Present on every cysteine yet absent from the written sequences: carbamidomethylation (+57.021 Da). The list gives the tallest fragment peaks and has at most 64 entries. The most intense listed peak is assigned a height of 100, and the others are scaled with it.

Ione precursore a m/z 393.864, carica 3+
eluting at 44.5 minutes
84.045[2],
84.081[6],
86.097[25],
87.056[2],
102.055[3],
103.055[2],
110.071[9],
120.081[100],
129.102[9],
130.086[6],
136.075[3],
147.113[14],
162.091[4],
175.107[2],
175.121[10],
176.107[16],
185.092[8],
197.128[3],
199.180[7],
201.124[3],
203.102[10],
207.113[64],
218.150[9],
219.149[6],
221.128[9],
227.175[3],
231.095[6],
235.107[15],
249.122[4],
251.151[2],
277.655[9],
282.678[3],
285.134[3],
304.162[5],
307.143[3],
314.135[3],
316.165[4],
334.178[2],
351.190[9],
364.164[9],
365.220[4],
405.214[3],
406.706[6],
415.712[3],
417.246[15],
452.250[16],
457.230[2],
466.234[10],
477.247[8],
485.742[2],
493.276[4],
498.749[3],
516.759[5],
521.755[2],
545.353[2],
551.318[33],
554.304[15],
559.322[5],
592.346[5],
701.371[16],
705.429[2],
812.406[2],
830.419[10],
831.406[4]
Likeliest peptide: FTTEFHLER (high)
Modified residues: none; Formula: C54H78N14O16; Explained intensity: 50%; Cleavages seen: 8 of 8; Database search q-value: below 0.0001; Protein: Eukaryotic translation initiation factor 3 subunit A (100116055, A0A7M7GFH7); Protein positions: 461-469; Species: Nasonia vitripennis; Measured neutral mass: 1178.570 Da; Stretches of unproven order: none
Fragment annotation: 175.121 = y1, 304.162 = y2, 417.246 = y3, 554.304 = y4, 277.655 = y4++, 701.371 = y5, 351.190 = y5++, 830.419 = y6, 415.712 = y6++, 466.234 = y7++, 516.759 = y8++, 249.122 = b2, 812.406 = y6-H2O, 406.706 = y6-H2O++, 457.230 = y7-H2O++, 221.128 = a2, 175.107 = internal TT-CO, 185.092 = internal TT-H2O, 203.102 = internal TT, 251.151 = internal HL, 285.134 = internal FH, 84.045 = immonium E-H2O, 86.097 = immonium L/I, 102.055 = immonium E, 110.071 = immonium H, 120.081 = immonium F
Probably co-isolated: LLHEVLLGCK, 3+, precursor 394.56. Ions: 147.113 = y1, 227.175 = b2, 307.143 = y2, 364.164 = y3, 477.247 = y4, 493.276 = b4, 592.346 = b5, 705.429 = b6

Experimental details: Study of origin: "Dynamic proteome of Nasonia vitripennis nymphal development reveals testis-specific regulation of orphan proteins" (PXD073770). Organism: Nasonia vitripennis. Protease for the digest: trypsin. Instrument used: Q Exactive HF.